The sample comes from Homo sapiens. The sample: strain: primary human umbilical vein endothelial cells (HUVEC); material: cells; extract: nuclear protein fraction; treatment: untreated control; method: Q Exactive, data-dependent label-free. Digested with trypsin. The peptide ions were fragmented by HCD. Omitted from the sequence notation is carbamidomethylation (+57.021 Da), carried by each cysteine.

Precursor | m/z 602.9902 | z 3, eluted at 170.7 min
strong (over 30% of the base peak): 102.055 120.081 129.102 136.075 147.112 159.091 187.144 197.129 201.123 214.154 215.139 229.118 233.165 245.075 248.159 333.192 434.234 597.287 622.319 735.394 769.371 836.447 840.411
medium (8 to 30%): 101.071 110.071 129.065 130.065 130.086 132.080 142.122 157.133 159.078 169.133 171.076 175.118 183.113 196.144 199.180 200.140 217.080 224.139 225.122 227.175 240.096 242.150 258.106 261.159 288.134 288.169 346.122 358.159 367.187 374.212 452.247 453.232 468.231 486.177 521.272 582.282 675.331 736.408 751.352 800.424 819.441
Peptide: QLLDETSAITLTSTWK
Match confidence: very high
Monoisotopic mass: 1805.9411 Da; Mass error: +4.2 ppm; Explained intensity: 70%; Cleavages seen: 8 of 15; Protein's organism: Homo sapiens
Fragment assignments: 147.112 -> y(1) +K | 333.192 -> y(2) +W | 434.234 -> y(3) +T | 521.272 -> y(4) +S | 622.319 -> y(5) +T | 735.394 -> y(6) +L | 836.447 -> y(7) +T | 242.150 -> b(2) +QL | 129.102 -> y(1)-H2O | 130.086 -> y(1)-NH3 | 224.139 -> b(2)-H2O | 225.122 -> b(2)-NH3 | 452.247 -> b(4)-H2O | 453.232 -> b(4)-NH3 | 582.282 -> b(5)-NH3 | 769.371 -> b(7)-H2O | 840.411 -> b(8)-H2O | 101.071 -> a(1) | 214.154 -> a(2) | 187.144 -> int(IT-CO) | 197.129 -> int(IT-H2O) | 199.180 -> int(LL-CO) | 201.123 -> int(LD-CO) | 215.139 -> int(IT) | 217.080 -> int(DE-CO) | 227.175 -> int(LL) | 229.118 -> int(LD) | 245.075 -> int(DE) | 288.134 -> int(TW) | 346.122 -> int(DET) | 358.159 -> int(LDE) | 102.055 -> imm. E | 159.091 -> imm. W